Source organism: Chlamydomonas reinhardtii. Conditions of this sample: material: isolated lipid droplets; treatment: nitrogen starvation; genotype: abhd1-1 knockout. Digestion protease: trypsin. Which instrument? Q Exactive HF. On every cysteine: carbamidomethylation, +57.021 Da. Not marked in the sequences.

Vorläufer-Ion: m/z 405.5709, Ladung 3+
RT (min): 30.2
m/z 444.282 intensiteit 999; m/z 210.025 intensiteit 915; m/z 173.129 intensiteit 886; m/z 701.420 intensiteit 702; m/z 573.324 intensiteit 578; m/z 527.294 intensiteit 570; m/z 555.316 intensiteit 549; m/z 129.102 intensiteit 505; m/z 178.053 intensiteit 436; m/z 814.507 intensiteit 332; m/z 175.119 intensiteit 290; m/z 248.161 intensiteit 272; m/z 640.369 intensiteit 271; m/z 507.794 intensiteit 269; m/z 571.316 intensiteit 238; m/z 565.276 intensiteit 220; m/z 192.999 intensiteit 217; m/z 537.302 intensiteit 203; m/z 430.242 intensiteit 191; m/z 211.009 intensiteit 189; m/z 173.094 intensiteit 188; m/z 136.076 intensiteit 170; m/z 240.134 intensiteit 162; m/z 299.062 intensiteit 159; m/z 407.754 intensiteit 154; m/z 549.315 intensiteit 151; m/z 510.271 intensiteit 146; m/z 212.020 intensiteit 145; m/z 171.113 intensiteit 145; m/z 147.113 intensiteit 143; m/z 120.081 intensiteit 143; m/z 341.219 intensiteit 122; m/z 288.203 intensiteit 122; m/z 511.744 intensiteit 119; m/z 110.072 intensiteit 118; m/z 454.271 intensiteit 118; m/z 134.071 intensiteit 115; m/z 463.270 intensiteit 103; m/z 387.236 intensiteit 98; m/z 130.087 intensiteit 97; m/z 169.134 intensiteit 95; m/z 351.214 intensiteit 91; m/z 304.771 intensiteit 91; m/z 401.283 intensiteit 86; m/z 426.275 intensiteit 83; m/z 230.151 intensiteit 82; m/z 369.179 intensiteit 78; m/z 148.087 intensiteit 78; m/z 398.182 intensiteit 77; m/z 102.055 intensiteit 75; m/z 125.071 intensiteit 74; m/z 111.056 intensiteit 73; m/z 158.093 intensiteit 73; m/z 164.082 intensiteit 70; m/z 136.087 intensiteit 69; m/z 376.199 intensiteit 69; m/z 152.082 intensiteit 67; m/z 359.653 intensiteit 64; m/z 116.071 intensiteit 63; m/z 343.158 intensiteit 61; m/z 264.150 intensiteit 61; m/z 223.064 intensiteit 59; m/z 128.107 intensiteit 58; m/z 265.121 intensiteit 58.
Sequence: TVAEIKEPVTK, probability 0.99
PTMs: none
Molecular formula: C54H95N13O18
Monoisotopic mass: 1213.6918 Da
Precursor error: -0.8 ppm
Intensity explained: 46%
Backbone bonds with an ion: 7 of 10
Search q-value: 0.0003
From protein: Protein ENHANCED DISEASE RESISTANCE 2 C-terminal domain-containing protein (CHLRE_04g221050v5, A0A2K3DUC1)
Location: 69-79
Measured neutral mass: 1213.691 Da
Peak assignments:
m/z 444.282 intensiteit 999 y4; m/z 210.025 intensiteit 915 ?; m/z 173.129 intensiteit 886 a2; m/z 701.420 intensiteit 702 y6; m/z 573.324 intensiteit 578 y5; m/z 527.294 intensiteit 570 ?; m/z 555.316 intensiteit 549 y5-H2O; m/z 129.102 intensiteit 505 y1-H2O; m/z 178.053 intensiteit 436 ?; m/z 814.507 intensiteit 332 y7; m/z 175.119 intensiteit 290 ?; m/z 248.161 intensiteit 272 y2; m/z 640.369 intensiteit 271 ?; m/z 507.794 intensiteit 269 y9++; m/z 571.316 intensiteit 238 ?; m/z 565.276 intensiteit 220 ?; m/z 192.999 intensiteit 217 ?; m/z 537.302 intensiteit 203 ?; m/z 430.242 intensiteit 191 ?; m/z 211.009 intensiteit 189 ?; m/z 173.094 intensiteit 188 ?; m/z 136.076 intensiteit 170 ?; m/z 240.134 intensiteit 162 ?; m/z 299.062 intensiteit 159 ?; m/z 407.754 intensiteit 154 y7++; m/z 549.315 intensiteit 151 ?; m/z 510.271 intensiteit 146 ?; m/z 212.020 intensiteit 145 ?; m/z 171.113 intensiteit 145 int. VA; m/z 147.113 intensiteit 143 y1; m/z 120.081 intensiteit 143 ?; m/z 341.219 intensiteit 122 ?; m/z 288.203 intensiteit 122 ?; m/z 511.744 intensiteit 119 ?; m/z 110.072 intensiteit 118 ?; m/z 454.271 intensiteit 118 ?; m/z 134.071 intensiteit 115 ?; m/z 463.270 intensiteit 103 y8-H2O++; m/z 387.236 intensiteit 98 ?; m/z 130.087 intensiteit 97 y1-NH3; m/z 169.134 intensiteit 95 ?; m/z 351.214 intensiteit 91 y6++; m/z 304.771 intensiteit 91 ?; m/z 401.283 intensiteit 86 ?; m/z 426.275 intensiteit 83 y4-H2O; m/z 230.151 intensiteit 82 y2-H2O; m/z 369.179 intensiteit 78 ?; m/z 148.087 intensiteit 78 ?; m/z 398.182 intensiteit 77 ?; m/z 102.055 intensiteit 75 imm E; m/z 125.071 intensiteit 74 ?; m/z 111.056 intensiteit 73 ?; m/z 158.093 intensiteit 73 ?; m/z 164.082 intensiteit 70 ?; m/z 136.087 intensiteit 69 ?; m/z 376.199 intensiteit 69 ?; m/z 152.082 intensiteit 67 ?; m/z 359.653 intensiteit 64 ?; m/z 116.071 intensiteit 63 y2-NH3++; m/z 343.158 intensiteit 61 ?; m/z 264.150 intensiteit 61 ?; m/z 223.064 intensiteit 59 ?; m/z 128.107 intensiteit 58 ?; m/z 265.121 intensiteit 58 ?.